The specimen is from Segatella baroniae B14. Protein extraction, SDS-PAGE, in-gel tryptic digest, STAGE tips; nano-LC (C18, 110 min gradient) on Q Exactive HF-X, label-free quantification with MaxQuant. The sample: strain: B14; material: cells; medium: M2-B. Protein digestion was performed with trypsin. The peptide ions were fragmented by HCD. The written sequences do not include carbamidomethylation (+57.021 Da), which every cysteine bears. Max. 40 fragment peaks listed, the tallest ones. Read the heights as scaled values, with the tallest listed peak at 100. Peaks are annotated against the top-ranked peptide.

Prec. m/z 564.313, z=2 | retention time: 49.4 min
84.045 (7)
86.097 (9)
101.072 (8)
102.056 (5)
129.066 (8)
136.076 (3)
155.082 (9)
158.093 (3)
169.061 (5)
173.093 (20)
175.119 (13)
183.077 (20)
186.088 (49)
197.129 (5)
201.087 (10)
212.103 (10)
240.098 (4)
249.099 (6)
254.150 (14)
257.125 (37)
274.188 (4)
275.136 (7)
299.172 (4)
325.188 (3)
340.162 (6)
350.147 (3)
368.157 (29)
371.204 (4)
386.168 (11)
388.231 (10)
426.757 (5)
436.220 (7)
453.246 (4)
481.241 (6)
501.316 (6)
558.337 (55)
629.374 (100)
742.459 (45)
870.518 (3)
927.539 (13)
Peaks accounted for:
  84.045 imm E-H2O
  86.097 imm L/I
  101.072 imm Q
  102.056 a1+
  129.066 int(AG)
  158.093 y1-NH3+
  173.093 a2+
  175.119 y1+
  183.077 b2-H2O+
  186.088 int(GQ)
  201.087 b2+
  240.098 b3-H2O+
  257.125 int(AGQ)
  274.188 y2+
  299.172 int(GQI)
  368.157 b4-H2O+
  371.204 y3-NH3+
  386.168 b4+
  388.231 y3+
  481.241 b5-H2O+
  501.316 y4+
  558.337 y5+
  629.374 y6+
  742.459 y7+
  870.518 y8+
  927.539 y9+
Best match: EAGQIAGLNVR (prob. 0.99)
Modified residues: none | Molecular formula: C47H82N16O16 | Calculated mass: 1126.6095 Da | Cleavages seen: 9 of 10 | Protein: Chaperone protein DnaK (dnaK, D8DYF6) | Neutral mass: 1126.611 Da | Residues whose order the peaks leave open: E1-A2